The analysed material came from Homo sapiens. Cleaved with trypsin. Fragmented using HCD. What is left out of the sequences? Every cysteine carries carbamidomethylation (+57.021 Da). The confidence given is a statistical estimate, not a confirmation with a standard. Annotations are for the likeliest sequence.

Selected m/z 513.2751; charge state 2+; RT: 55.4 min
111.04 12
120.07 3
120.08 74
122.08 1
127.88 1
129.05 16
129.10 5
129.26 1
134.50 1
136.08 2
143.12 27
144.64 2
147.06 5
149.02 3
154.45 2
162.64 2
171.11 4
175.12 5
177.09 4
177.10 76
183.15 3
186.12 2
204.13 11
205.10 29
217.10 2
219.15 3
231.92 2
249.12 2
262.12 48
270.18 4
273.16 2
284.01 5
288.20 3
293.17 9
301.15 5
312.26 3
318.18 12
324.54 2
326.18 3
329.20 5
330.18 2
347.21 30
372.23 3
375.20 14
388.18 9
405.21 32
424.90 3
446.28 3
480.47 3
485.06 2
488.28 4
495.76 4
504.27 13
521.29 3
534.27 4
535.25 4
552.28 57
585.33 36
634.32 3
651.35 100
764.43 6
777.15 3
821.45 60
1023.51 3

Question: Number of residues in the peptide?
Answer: 10 residues.

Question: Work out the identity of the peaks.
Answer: 204.13 = y(2) +GK; 318.18 = y(3) +N; 405.21 = y(4) +S; 552.28 = y(5) +F; 651.35 = y(6) +V; 326.18 = y(6) 2+; 764.43 = y(7) +I; 821.45 = y(8) +G; 205.10 = b(2) +GF; 262.12 = b(3) +G; 375.20 = b(4) +I; 129.10 = y(1)-H2O; 186.12 = y(2)-H2O; 301.15 = y(3)-NH3; 388.18 = y(4)-NH3; 534.27 = y(5)-H2O; 535.25 = y(5)-NH3; 634.32 = y(6)-NH3; 177.10 = a(2); 347.21 = a(4); 504.27 = precursor-H2O 2+; 143.12 = GI-CO internal; 171.11 = GI internal; 270.18 = GIV internal; 120.08 = F immonium

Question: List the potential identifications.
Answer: GFGIVFSNGK
Conf.: confident, 99%

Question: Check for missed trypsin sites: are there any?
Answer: None were missed.

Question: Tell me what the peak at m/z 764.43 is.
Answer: The signal at m/z 764.43 is annotated y(7): the last 7 residues (IVFSNGK), charge 1+.